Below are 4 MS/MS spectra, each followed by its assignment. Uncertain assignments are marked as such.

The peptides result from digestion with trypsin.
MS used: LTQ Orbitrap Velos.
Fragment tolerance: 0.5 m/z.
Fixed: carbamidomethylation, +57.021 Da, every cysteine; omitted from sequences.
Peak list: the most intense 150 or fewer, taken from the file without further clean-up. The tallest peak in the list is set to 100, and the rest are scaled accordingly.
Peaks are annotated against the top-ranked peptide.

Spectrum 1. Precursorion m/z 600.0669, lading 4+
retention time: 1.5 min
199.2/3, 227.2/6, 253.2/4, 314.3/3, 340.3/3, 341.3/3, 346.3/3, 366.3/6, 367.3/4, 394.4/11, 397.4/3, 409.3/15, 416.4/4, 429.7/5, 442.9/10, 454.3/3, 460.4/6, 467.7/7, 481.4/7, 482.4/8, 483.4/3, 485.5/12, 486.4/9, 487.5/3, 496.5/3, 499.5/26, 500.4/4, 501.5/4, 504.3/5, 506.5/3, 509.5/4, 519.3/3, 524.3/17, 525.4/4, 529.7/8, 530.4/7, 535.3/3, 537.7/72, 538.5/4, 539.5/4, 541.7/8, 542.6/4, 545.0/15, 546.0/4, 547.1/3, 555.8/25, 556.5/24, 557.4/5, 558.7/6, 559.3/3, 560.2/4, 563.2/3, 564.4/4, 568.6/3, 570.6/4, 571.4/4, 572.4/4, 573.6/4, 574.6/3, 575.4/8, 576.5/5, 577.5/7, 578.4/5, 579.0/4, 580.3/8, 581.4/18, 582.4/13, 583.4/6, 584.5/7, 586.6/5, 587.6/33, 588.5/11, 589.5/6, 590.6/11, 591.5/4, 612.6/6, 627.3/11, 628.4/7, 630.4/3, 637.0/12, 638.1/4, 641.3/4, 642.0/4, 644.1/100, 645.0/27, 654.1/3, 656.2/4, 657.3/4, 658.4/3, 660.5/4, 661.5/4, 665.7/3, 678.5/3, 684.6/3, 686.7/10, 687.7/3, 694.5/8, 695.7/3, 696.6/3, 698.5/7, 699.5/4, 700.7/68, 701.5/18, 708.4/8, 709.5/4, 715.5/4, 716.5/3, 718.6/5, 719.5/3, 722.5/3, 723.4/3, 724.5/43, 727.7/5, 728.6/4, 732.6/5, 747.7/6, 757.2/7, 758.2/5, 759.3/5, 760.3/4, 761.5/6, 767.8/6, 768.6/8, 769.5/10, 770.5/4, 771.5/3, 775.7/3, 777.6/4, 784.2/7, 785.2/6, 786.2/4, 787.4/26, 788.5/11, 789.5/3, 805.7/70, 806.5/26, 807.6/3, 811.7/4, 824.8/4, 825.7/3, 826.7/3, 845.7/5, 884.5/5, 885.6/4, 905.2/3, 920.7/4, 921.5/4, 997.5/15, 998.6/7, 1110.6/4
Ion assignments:
587.6	y10²⁺
644.1	y11²⁺ +L
700.7	y12²⁺ +I
805.7	y14²⁺ +PL
537.7	y14³⁺
686.7	y18³⁺
724.5	y19³⁺ +L
227.2	b2 +LL
340.3	b3 +L
556.5	b5 +SE
627.3	b6 +A
787.4	b7 +C
394.4	b7²⁺
884.5	b8 +P
442.9	b8²⁺
997.5	b9 +L
1110.6	b10 +I
555.8	b10²⁺
409.3	b4-H2O
769.5	b7-H2O
499.5	b9²⁺ or y13-H2O³⁺
557.4	b5 M+1
770.5	b7-H2O M+1
788.5	b7 M+1
998.6	b9 M+1
Sequences that fit:
#1 LLLSEACPLILDYHVALDN[Deamidated]AR, medium, 65%
#2 LLLSEACPLILDYHVALDNAR isolated at M+1, very low, 20%
Deamidation and a 13C precursor both add about 1 Da.

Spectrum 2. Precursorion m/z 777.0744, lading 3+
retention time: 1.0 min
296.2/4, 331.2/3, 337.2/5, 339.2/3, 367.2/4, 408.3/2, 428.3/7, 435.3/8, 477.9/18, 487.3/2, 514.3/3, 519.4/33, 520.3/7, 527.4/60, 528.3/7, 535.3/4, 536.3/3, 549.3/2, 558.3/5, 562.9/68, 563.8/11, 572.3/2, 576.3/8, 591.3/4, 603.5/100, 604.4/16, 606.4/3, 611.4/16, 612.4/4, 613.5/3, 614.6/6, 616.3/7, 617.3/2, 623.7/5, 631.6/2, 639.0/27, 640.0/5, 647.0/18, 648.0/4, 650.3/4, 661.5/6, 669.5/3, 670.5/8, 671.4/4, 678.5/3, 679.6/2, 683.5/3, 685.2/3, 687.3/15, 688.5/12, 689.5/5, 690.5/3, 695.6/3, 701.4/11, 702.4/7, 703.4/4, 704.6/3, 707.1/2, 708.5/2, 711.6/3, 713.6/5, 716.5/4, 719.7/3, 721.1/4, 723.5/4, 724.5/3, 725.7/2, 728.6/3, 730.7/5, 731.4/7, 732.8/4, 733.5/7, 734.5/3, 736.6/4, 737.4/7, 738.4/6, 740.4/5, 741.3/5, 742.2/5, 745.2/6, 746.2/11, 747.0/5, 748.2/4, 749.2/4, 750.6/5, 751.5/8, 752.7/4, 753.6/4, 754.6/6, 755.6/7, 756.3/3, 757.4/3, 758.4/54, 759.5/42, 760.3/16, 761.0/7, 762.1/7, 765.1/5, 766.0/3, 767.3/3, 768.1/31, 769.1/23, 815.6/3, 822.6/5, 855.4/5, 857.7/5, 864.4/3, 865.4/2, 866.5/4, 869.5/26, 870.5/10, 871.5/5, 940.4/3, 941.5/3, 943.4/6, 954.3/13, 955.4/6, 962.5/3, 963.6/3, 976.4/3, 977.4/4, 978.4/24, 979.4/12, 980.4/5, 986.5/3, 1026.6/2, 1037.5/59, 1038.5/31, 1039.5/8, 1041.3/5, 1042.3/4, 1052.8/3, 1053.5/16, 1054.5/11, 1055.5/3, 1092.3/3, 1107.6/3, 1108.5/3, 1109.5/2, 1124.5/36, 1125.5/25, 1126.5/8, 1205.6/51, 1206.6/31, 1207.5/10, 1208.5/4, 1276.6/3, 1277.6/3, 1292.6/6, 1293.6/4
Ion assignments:
701.4	y6
869.5	y8 +PA
940.4	y9 +A
1037.5	y10 +P
519.4	y10²⁺
1108.5	y11 +A
1205.6	y12 +P
603.5	y12²⁺
1276.6	y13 +A
639.0	y13²⁺
616.3	b5
687.3	b6 +A
758.4	b7 +A
855.4	b8 +P
954.3	b9 +V
477.9	b9²⁺
1053.5	b10 +V
527.4	b10²⁺
1124.5	b11 +A
562.9	b11²⁺
611.4	b12²⁺ +P
1292.6	b13 +A
647.0	b13²⁺
617.3	b5 M+1
870.5	y8 M+1
955.4	b9 M+1
1038.5	y10 M+1
1054.5	b10 M+1
1109.5	y11 M+1
1125.5	b11 M+1
1206.6	y12 M+1
1293.6	b13 M+1
Sequences that fit:
#1 [Delta:H(2)C(2)]-FGQQEAAPVVAPAPAPAPEVQTK, medium, 70%

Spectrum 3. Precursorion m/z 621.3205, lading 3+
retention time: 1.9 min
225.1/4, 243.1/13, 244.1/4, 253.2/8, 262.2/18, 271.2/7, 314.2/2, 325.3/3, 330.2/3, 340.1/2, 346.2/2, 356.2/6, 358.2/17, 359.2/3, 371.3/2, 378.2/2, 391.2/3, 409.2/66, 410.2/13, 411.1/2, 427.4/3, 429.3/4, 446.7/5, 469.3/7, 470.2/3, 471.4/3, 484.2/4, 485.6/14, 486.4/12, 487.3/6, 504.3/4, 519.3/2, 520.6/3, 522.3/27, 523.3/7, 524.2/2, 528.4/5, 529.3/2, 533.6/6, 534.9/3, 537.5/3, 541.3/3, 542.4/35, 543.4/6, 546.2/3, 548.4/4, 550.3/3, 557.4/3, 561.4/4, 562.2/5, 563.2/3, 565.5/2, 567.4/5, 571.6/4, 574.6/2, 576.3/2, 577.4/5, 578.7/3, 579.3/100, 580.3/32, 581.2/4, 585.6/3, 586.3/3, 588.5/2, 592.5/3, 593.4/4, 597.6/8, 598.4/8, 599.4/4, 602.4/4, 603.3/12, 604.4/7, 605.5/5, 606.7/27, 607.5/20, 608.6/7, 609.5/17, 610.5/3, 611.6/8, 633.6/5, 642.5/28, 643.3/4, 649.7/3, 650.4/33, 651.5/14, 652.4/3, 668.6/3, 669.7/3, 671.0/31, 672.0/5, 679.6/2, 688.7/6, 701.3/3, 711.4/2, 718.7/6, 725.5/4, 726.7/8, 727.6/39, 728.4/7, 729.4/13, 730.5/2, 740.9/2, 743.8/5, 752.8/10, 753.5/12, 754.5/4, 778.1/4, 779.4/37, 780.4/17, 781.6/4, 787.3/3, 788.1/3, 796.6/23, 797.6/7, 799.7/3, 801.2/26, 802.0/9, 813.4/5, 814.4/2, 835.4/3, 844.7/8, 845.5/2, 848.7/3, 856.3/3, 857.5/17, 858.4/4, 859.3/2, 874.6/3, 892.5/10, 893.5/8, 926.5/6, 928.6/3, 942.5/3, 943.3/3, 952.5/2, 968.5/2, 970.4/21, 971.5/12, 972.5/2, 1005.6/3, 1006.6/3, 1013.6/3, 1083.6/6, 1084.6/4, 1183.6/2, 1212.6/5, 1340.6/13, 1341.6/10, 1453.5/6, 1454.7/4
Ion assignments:
262.2	y2 +SR
409.2	y3 +F
522.3	y4 +L
579.3	y5 +G
650.4	y6 +A
779.4	y7 +E
892.5	y8 +L
1005.6	y9 +I
752.8	y13²⁺
796.6	y14²⁺ +S
271.2	b2 +[Acetyl]-DL
358.2	b3 +S
729.4	b6 +EEL
857.5	b7 +Q
970.4	b8 +I
1083.6	b9 +L
542.4	b9²⁺
1212.6	b10 +E
606.7	b10²⁺
642.5	b11²⁺ +A
1340.6	b12 +G
671.0	b12²⁺
727.6	b13²⁺ +L
801.2	b14²⁺ +F
844.7	b15²⁺ +S
391.2	y3-H2O
504.3	y4-H2O
561.4	y5-H2O
340.1	b3-H2O
469.3	b4-H2O
711.4	b6-H2O
243.1	a2
330.2	a3
359.2	b3 M+1
410.2	y3 M+1
470.2	b4-H2O M+1
523.3	y4 M+1
580.3	y5 M+1
651.5	y6 M+1
730.5	b6 M+1
780.4	y7 M+1
858.4	b7 M+1
971.5	b8 M+1
1084.6	b9 M+1
1341.6	b12 M+1
Sequences that fit:
#1 [Acetyl]-DLSEELQILEAGLFSR, medium, 80%

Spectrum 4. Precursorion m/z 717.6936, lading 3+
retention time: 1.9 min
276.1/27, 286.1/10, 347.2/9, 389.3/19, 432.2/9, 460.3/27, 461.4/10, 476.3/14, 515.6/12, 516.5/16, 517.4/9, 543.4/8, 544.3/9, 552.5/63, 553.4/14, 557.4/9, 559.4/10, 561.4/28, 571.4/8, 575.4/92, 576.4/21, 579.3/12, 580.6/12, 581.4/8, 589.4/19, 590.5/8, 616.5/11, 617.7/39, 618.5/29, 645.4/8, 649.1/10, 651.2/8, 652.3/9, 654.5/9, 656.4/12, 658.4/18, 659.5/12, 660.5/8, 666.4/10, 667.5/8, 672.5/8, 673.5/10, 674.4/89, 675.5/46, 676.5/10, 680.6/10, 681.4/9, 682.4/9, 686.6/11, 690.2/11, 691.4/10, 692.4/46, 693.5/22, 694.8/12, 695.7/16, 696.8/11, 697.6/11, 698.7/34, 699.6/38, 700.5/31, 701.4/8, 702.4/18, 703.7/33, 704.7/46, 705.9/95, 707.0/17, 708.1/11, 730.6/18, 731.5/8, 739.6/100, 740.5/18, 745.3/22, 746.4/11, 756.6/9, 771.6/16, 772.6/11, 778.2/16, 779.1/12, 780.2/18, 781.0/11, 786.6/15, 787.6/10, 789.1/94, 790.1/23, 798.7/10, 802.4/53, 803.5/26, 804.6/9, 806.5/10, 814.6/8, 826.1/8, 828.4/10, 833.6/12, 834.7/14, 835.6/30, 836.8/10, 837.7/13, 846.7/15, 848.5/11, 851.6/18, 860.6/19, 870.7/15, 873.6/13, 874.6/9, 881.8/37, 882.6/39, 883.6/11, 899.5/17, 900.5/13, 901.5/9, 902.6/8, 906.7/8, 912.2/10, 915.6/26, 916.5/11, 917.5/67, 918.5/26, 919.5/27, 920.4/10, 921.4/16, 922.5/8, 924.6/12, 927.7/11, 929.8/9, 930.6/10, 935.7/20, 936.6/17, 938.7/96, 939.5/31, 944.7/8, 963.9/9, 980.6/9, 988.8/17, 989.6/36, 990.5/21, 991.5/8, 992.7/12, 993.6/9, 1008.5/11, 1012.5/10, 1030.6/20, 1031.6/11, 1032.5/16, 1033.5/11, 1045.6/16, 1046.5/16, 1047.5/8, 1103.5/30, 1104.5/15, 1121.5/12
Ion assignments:
389.3	y3 +LTR
460.3	y4 +A
575.4	y5 +D
674.4	y6 +V
802.4	y8 +GA
917.5	y9 +D
1030.6	y10 +L
673.5	y13²⁺ +DSL
860.6	y16²⁺ +FIN
924.6	y17²⁺ +Q
432.2	b3 +[Acetyl]-FNQ
579.3	b4 +F
692.4	b5 +I
806.5	b6 +N
921.4	b7 +D
1008.5	b8 +S
1121.5	b9 +L
561.4	b9²⁺
617.7	b10²⁺ +L
703.7	b12²⁺ +DG
739.6	b13²⁺ +A
789.1	b14²⁺ +V
846.7	b15²⁺ +D
881.8	b16²⁺ +A
938.7	b17²⁺ +L
656.4	y6-H2O
552.5	b9-H2O²⁺
276.1	y2 or a2
730.6	y14²⁺ or b13-H2O²⁺
461.4	y4 M+1
576.4	y5 M+1
693.5	b5 M+1
803.5	y8 M+1
918.5	y9 M+1
922.5	b7 M+1
1031.6	y10 M+1
Sequences that fit:
#1 [Acetyl]-FNQFINDSLLDGAVDALTR, medium, 65%